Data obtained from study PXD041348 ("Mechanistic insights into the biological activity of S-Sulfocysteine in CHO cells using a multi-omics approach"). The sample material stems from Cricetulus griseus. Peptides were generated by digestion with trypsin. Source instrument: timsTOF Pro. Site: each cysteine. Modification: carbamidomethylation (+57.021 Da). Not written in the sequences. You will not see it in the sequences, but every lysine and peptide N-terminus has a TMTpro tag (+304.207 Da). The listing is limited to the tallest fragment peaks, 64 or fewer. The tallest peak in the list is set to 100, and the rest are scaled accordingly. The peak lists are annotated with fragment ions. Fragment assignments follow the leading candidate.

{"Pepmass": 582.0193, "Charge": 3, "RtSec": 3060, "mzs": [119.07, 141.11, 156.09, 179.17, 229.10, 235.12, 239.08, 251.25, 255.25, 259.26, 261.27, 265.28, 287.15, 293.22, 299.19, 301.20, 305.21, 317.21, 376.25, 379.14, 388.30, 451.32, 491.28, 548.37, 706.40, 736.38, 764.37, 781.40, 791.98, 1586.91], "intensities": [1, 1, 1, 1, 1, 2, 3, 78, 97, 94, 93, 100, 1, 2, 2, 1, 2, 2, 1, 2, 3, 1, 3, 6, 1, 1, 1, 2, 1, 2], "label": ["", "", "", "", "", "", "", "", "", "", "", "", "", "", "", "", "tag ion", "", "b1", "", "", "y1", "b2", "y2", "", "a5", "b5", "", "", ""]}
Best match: ADSGEKPK (highly likely, 90%)
Modifications: only the fixed ones; Elemental formula: C58[13C]21H133N13[15N]6O23; Calculated monoisotopic mass: 1743.0348 Da; Precursor error: +0.7 ppm; Bond coverage: 5 of 7; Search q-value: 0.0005; Order taken from the database: S3-E5